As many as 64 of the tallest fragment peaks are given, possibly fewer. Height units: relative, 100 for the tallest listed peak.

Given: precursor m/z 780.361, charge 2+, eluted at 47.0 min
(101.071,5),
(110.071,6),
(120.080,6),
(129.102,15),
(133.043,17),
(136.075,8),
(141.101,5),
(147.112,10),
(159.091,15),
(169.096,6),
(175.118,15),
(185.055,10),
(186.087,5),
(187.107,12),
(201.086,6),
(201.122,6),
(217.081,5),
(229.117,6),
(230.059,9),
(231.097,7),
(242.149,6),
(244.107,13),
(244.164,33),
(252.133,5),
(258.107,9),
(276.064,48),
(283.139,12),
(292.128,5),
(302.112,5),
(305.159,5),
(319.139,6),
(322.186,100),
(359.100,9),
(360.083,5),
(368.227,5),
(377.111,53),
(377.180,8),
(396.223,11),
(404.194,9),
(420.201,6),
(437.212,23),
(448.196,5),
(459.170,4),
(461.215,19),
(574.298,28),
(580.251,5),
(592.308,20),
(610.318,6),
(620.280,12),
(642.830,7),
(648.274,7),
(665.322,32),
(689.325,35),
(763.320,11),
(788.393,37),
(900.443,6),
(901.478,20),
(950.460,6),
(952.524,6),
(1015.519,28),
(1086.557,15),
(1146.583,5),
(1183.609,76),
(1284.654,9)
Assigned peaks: {"y1": 147.112, "y2": 244.164, "y3": 404.194, "y4": 461.215, "y5": 574.298, "y6": 689.325, "y7": 788.393, "y8": 901.478, "y9": 1015.519, "y10": 1086.557, "y11": 1183.609, "y11^2": 592.308, "y12": 1284.654, "y12^2": 642.830, "b2": 276.064, "b3": 377.111, "y1-H2O": 129.102, "b3-H2O": 359.100, "a1": 133.043, "internal PA-CO": 141.101, "internal PA": 169.096, "internal AN": 186.087, "internal DL-CO": 201.122, "internal DT": 217.081, "internal DL": 229.117, "internal PAN": 283.139, "internal PANL": 396.223, "internal PANLVD": 610.318}
Proposed peptide: C[+57.0215]DTPANLVDLGC[+57.0215]PK
Reliability: confident, 99%
Theoretical neutral mass: 1558.7120 Da | Backbone bonds with an ion: 12 of 13 | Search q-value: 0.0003 | Observed mass: 1558.707 Da

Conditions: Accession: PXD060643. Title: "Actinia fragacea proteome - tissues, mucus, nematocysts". Organism(s): Actinia fragacea. Conditions of this sample: extract: SDT buffer protein extract, trypsin digest. The proteins were cleaved with trypsin. These spectra were measured on Q Exactive HF.